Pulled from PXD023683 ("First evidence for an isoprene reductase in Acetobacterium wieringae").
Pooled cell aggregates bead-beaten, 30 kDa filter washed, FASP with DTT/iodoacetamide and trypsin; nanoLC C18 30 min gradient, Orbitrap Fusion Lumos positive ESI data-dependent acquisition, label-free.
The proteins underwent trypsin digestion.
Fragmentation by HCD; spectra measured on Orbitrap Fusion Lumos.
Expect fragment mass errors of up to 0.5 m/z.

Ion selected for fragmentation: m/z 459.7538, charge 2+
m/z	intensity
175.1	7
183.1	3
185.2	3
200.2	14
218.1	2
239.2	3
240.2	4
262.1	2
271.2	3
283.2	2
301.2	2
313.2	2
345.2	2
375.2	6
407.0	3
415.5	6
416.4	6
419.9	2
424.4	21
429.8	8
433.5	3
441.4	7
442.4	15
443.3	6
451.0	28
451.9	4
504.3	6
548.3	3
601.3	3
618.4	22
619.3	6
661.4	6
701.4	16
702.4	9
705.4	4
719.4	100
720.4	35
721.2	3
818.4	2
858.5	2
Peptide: AKTNEISR
Probability correct: 0.99
PTMs: none; Calculated monoisotopic mass: 917.4930 Da; Precursor mass error: +0.0 ppm; Matched intensity: 72%; Bond coverage: 7 of 7; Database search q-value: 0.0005; Stretches of unproven order: none
Marked peaks: y1 (175.1) | b2-NH3 (183.1) | b2 (200.2) | y2 (262.1) | b3-H2O (283.2) | b3 (301.2) | y3 (375.2) | y7^2 (424.4) | prec-H2O^2 (451.0) | y4 (504.3) | y5-NH3 (601.3) | y5 (618.4) | y5 isotope (619.3) | y6-H2O (701.4) | y6 (719.4) | y6 isotope (720.4)